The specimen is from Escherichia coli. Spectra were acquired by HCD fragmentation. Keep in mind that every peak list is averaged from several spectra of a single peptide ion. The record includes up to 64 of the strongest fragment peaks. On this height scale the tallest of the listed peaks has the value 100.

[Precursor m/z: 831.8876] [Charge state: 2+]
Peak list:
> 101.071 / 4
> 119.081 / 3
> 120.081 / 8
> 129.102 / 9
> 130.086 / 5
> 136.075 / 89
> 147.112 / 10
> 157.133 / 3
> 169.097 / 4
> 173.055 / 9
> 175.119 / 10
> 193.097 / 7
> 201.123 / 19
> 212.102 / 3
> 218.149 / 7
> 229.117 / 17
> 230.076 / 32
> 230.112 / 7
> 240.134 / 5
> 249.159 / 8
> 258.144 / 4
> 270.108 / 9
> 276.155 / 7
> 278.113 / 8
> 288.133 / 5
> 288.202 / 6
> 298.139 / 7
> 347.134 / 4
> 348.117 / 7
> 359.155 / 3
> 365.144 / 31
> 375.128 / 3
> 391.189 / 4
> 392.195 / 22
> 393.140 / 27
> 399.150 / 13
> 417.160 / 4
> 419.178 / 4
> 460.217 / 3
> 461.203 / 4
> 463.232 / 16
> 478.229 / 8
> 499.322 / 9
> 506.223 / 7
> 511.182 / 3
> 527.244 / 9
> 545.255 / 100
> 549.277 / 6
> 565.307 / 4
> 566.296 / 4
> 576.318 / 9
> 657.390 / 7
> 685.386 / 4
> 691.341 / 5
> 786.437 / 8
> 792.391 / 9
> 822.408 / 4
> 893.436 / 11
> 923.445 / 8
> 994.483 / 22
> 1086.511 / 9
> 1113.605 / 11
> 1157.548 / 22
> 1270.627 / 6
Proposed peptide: DGGYLYTTTDIAC[+71.0371]AK
Assignment confidence: high
Competing matches: nothing close
Matched intensity: 55%; Protein: Arginine--tRNA ligase (argS, P11875); Location: 308-322; Taxon: Escherichia coli
Annotation:
129.102,y1-H2O+
130.086,y1-NH3+
136.075,imm. Y
147.112,y1+
173.055,b2+
201.123,y2-NH3+
218.149,y2+
229.117,DI internal
230.076,b3+
278.113,GGY internal
365.144,a4+
375.128,b4-H2O+
392.195,y3+
393.140,b4+
419.178,TTTD internal
463.232,y4+
478.229,a5+
506.223,b5+
576.318,y5+
691.341,y6+
792.391,y7+
893.436,y8+
994.483,y9+
1157.548,y10+
1270.627,y11+